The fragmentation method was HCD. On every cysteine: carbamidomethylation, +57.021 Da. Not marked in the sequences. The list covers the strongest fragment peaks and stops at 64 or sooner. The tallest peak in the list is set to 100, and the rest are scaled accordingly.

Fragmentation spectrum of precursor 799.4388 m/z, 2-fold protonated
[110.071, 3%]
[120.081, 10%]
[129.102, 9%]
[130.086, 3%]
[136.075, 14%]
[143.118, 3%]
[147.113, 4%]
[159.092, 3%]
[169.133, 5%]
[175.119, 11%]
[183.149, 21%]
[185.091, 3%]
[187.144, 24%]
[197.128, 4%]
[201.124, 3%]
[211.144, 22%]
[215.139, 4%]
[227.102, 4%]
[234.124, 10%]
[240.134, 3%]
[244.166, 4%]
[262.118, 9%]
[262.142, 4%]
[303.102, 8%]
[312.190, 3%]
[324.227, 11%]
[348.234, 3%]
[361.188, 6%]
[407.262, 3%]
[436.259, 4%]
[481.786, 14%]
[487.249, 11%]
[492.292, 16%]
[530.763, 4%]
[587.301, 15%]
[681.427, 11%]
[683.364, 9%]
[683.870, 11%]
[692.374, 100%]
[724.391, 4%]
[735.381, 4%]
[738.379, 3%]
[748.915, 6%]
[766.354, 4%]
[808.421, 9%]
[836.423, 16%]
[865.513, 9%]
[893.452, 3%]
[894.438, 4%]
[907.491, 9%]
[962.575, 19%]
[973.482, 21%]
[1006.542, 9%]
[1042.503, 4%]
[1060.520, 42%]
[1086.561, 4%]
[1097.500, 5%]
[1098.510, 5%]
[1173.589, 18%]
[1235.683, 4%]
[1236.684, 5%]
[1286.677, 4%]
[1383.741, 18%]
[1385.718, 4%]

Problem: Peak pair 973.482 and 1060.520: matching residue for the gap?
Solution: Observed difference: 87.038. Matching residue: serine (S). Residue mass: 87.032.

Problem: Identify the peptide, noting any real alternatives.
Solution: TLPLLSHTQDFLGR (near certain)

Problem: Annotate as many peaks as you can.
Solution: imm(H) = 110.071, imm(F) = 120.081, y1 = 175.119, internal LP-CO = 183.149, a2 = 187.144, b2-H2O = 197.128, internal LS = 201.124, internal LP = 211.144, b2 = 215.139, b3 = 312.190, internal LPL = 324.227, b4-H2O = 407.262, y8(2+) = 487.249, y4 = 492.292, y9(2+) = 530.763, y10(2+) = 587.301, y12-H2O(2+) = 683.364, b12(2+) = 683.870, y12(2+) = 692.374, y6 = 735.381, y13(2+) = 748.915, y7 = 836.423, y8 = 973.482, y9-H2O = 1042.503, y9 = 1060.520, y10 = 1173.589, y11 = 1286.677, y12 = 1383.741

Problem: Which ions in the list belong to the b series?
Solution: b2, b3 and b12.

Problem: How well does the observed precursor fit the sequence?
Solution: The computed m/z is 799.4385; the error is therefore +0.4 ppm.

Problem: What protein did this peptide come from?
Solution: Killer cell lectin-like receptor subfamily G member 2 (KLRG2, A4D1S0), residues 327 to 340.